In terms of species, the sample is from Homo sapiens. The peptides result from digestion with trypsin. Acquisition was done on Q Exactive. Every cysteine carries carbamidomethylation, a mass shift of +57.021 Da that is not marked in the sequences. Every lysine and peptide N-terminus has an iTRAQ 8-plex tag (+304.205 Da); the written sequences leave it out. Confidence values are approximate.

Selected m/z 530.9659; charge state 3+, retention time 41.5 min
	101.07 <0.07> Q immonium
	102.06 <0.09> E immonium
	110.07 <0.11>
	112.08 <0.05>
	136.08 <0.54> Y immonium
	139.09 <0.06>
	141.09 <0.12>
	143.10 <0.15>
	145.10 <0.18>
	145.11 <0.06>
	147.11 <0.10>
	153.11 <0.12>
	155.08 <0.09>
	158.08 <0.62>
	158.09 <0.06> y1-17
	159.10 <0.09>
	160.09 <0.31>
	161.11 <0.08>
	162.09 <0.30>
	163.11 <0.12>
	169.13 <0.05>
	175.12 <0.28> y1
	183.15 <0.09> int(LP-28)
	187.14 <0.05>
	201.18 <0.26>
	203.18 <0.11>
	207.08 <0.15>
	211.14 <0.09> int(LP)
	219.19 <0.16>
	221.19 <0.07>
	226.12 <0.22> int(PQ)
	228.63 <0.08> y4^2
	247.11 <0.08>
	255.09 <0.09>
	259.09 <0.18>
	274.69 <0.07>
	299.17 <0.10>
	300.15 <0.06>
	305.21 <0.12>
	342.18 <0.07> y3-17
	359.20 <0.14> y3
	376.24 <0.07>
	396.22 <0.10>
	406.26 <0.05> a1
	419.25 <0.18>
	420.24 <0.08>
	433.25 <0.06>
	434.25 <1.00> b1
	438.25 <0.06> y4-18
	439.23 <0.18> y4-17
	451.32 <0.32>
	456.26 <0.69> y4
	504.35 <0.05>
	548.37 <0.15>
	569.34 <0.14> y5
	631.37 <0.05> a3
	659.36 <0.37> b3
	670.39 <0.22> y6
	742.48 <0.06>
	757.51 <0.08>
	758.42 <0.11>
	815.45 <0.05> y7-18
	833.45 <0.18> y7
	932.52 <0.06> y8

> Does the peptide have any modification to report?
No modifications to list.

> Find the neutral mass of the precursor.
Mass (neutral) 1589.876 Da, computed as (m/z − 1.00728) × 3.

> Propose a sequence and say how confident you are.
{"EPQVYTLPPSR": "very high"}